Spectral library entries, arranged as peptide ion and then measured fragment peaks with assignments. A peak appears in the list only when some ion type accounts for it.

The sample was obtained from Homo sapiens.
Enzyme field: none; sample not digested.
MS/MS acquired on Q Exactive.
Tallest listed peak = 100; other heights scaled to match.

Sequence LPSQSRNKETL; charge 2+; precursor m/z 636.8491
132.102 <1> <y1>,
183.149 <4> <a2>,
211.144 <3> <b2>,
233.149 <3> <y2>,
628.341 <2> <p-17^2>,
847.461 <4> <y7>,
911.507 <7> <b8>,
975.523 <4> <y8>,
1012.551 <2> <a9>,
1022.539 <6> <b9-18>,
1040.548 <19> <b9>,
1044.542 <4> <y9-18>,
1045.529 <2> <y9-17>,
1062.554 <24> <y9>,
1113.599 <3> <a10>,
1123.583 <4> <b10-18>,
1141.595 <25> <b10>,
1159.603 <74> <y10>,
1272.688 <100> <p>
Confidence: 99%

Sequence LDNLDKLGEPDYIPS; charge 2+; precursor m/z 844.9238
136.076 <14> <immonium Y>,
185.092 <8> <y2-18>,
203.102 <100> <y2>,
343.161 <7> <b3>,
376.150 <9> <internal PDY>,
489.234 <5> <internal PDYI>,
571.276 <6> <b5>,
605.795 <4> <b11^2>,
699.372 <5> <b6>,
812.451 <13> <b7>,
998.522 <23> <b9>,
1210.595 <19> <b11>,
1355.646 <4> <b12-18>,
1373.658 <29> <b12>,
1468.743 <5> <b13-18>,
1469.735 <7> <b13-17>,
1486.737 <21> <b13>,
1487.751 <25> <b13 iso1>
Confidence: 99%

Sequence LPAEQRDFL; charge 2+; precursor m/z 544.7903
120.079 <11> <immonium F>,
132.102 <9> <y1>,
141.103 <7> <internal PA-28>,
169.097 <8> <internal PA>,
183.149 <7> <a2>,
211.144 <5> <b2>,
282.182 <2> <b3>,
298.138 <2> <internal PAE>,
479.244 <5> <b8^2>,
678.357 <7> <y5>,
695.391 <2> <b6>,
697.323 <9> <internal PAEQRD>,
789.393 <1> <y6-18>,
807.403 <12> <y6>,
878.430 <41> <y7>,
957.473 <4> <b8>,
975.483 <100> <y8>
Confidence: 99%

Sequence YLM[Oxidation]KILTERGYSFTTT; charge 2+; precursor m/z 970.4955
136.076 <8> <immonium Y>,
203.102 <5> <y2-18>,
221.113 <5> <y2>,
249.159 <9> <a2>,
276.138 <14> <internal M[Oxidation]K>,
277.156 <7> <b2>,
360.192 <3> <b3-64>,
389.223 <4> <internal LM[Oxidation]K>,
424.190 <21> <b3>,
488.283 <3> <b4-64>,
552.285 <7> <b4>,
601.373 <12> <b5-64>,
647.354 <6> <b5-18>,
665.369 <19> <b5>,
714.460 <3> <b6-64>,
736.383 <3> <b12^2>,
800.926 <4> <b13-18^2>,
832.422 <5> <y14^2>,
851.941 <6> <b14-17^2>,
860.446 <7> <b14^2>,
879.962 <4> <y15-18^2>,
888.966 <4> <y15^2>,
932.443 <8> <y8>,
1061.482 <9> <y9>,
1162.538 <44> <y10>,
1275.621 <100> <y11>,
1384.712 <6> <b11>,
1388.709 <64> <y12>,
1516.813 <30> <y13>,
1599.843 <12> <y14-64>,
1618.841 <8> <b13>,
1655.879 <11> <b14-64>,
1663.822 <7> <y14>,
1802.920 <15> <b15-18>,
1820.917 <7> <b15>
Confidence: 99%

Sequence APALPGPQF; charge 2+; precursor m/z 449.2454
141.102 <11> <a2>,
155.081 <7> <internal PG>,
166.086 <47> <y1>,
169.097 <31> <b2>,
222.123 <3> <b3-18>,
226.119 <27> <internal PQ>,
240.134 <47> <b3>,
252.134 <4> <internal PGP>,
276.134 <6> <y2-18>,
277.117 <11> <y2-17>,
282.181 <25> <internal PAL>,
283.140 <7> <internal GPQ>,
325.223 <29> <a4>,
353.218 <42> <b4>,
374.170 <26> <y3-17>,
379.235 <4> <internal PALP>,
380.193 <45> <internal PGPQ>,
391.196 <19> <y3>,
431.194 <4> <y4-17>,
436.255 <16> <internal PALPG>,
479.296 <19> <a6>,
507.292 <100> <b6>,
528.245 <15> <y5-17>,
545.271 <44> <y5>,
576.352 <3> <a7>,
604.350 <5> <b7>,
704.407 <8> <a8>,
714.392 <2> <b8-18>,
732.401 <21> <b8>
Confidence: 99%

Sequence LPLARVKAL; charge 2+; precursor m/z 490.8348
132.102 <2> <y1>,
183.149 <7> <a2>,
203.139 <3> <y2>,
211.144 <5> <b2>,
482.323 <1> <p-17^2>,
586.403 <1> <y5>,
657.439 <12> <y6>,
665.446 <13> <internal PLARVK>,
770.523 <27> <y7>,
778.526 <9> <b7>,
821.570 <2> <a8>,
831.553 <2> <b8-18>,
849.562 <16> <b8>,
867.576 <100> <y8>,
980.659 <27> <p>
Confidence: 99%